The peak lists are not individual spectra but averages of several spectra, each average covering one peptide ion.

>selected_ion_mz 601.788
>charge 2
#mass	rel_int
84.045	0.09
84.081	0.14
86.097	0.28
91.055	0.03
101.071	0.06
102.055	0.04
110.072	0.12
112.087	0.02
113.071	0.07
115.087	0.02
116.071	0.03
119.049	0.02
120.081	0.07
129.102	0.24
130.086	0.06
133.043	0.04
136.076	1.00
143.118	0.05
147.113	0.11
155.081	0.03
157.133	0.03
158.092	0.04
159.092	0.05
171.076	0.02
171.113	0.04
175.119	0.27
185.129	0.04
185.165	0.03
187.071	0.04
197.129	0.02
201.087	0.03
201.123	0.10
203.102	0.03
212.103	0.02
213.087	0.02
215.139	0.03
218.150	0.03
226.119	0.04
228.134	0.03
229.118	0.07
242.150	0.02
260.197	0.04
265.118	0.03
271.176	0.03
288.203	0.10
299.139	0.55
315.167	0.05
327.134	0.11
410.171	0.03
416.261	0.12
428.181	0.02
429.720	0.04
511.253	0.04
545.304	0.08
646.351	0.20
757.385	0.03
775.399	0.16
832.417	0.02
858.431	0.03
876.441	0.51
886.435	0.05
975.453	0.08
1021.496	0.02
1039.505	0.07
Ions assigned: 175.119 [y1 +R], 288.203 [y2 +L], 416.261 [y4 +GA], 545.304 [y5 +E], 646.351 [y6 +T], 775.399 [y7 +E], 876.441 [y8 +T], 1039.505 [y9 +Y], 327.134 [b2 +YY], 428.181 [b3 +T], 158.092 [y1-NH3], 271.176 [y2-NH3], 315.167 [y6-NH3++], 757.385 [y7-H2O], 858.431 [y8-H2O], 429.720 [y8-H2O++], 1021.496 [y9-H2O], 511.253 [y9-H2O++], 410.171 [b3-H2O], 299.139 [a2], 157.133 [int(AL-CO)], 185.129 [int(AL)], 187.071 [int(EG)], 242.150 [int(GAL)], 265.118 [int(YT)], 84.045 [E-H2O immonium], 86.097 [L/I immonium], 102.055 [E immonium], 112.087 [R-NH3 immonium], 136.076 [Y immonium]
Rank 1: YYTETEGALR, 0.99
Modified residues: none | Monoisotopic mass: 1201.5615 Da | From protein: Uncharacterized protein YiiQ (yiiQ, P32160) | Location: 159-168 | Residues whose order the peaks leave open: G7-A8

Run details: The sample analysed here came from Escherichia coli. Frag. method: HCD.